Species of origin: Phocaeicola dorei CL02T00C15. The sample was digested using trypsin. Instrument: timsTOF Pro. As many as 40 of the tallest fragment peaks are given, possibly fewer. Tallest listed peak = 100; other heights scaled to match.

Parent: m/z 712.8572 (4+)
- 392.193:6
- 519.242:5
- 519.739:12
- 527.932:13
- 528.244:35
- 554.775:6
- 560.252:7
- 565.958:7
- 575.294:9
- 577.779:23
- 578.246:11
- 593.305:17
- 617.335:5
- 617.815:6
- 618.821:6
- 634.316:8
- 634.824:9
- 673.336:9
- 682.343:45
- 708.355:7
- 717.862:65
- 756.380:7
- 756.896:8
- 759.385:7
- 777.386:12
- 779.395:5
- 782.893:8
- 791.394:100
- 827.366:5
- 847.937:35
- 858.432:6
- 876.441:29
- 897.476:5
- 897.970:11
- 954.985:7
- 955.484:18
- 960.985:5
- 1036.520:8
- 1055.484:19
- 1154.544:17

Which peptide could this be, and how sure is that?
#1 EVLHNPSYDVLFAEETKPGLEGFEK (0.99)

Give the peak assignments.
{"y14(2+)": 791.394, "y13(2+)": 717.862, "y12(2+)": 682.343, "b9(2+)": 528.244, "y15(2+)": 847.937, "y8": 876.441, "b10(2+)": 577.779, "b9": 1055.484, "b10": 1154.544, "b5": 593.305, "y14(3+)": 527.932, "b9-NH3(2+)": 519.739, "b7": 777.386, "y16(2+)+i": 897.970, "b5-H2O": 575.294, "b6-NH3": 673.336, "y14-NH3(2+)": 782.893, "y18(2+)": 1036.520, "b11(2+)": 634.316, "y17(2+)": 954.985, "precursor-H2O(4+)": 708.355, "b7-H2O": 759.385, "y11(2+)": 617.815, "b23(3+)": 858.432, "y7": 779.395, "y16(2+)": 897.476, "b9-H2O(2+)": 519.242}

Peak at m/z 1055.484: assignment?
m/z 1055.484 is due to b9, that is, the first 9 residues (EVLHNPSYD), charge 1+.

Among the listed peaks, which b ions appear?
b5, b7, b9, b10, b11 and b23.

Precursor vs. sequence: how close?
Referenced to the computed m/z of 712.8564, the error is +1.1 ppm.

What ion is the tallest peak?
For m/z 791.394, the assignment is y14(2+): the last 14 residues (FAEETKPGLEGFEK), charge 2+.